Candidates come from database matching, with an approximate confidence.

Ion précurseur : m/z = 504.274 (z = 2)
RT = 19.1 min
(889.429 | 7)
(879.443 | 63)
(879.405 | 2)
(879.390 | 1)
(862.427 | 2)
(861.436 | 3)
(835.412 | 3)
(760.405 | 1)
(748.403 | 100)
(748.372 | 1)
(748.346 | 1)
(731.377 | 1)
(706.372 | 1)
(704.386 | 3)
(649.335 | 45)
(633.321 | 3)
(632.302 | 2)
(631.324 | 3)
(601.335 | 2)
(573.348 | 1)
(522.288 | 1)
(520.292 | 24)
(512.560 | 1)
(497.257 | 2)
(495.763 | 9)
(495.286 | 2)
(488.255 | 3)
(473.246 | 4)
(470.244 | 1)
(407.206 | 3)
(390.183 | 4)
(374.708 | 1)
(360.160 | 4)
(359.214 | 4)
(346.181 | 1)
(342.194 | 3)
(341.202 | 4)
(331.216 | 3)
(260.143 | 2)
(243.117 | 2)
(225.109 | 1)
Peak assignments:
- 407.206: y3
- 520.292: y4
- 649.335: y5
- 748.403: y6
- 374.708: y6++
- 879.443: y7
- 260.143: b2
- 359.214: b3
- 488.255: b4
- 601.335: b5
- 390.183: y3-NH3
- 631.324: y5-H2O
- 632.302: y5-NH3
- 731.377: y6-NH3
- 861.436: y7-H2O
- 243.117: b2-NH3
- 341.202: b3-H2O
- 470.244: b4-H2O
- 331.216: a3
- 495.763: precursor-NH3++
- 346.181: int IMT
- 360.160: int MVE
- 473.246: int MVEI
Proposed peptides: {"KMVEIMTR": "99%"}
Molecular formula: C42H78N12O12S2; Explained intensity: 88%; Backbone bonds with an ion: 5 of 7; Order not shown by the fragments: M6-R8

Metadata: The biological source of the sample is Adineta vaga. Conditions of this sample: material: whole animal soluble protein extract. Proteolysis: trypsin. The measurements were made on timsTOF Pro.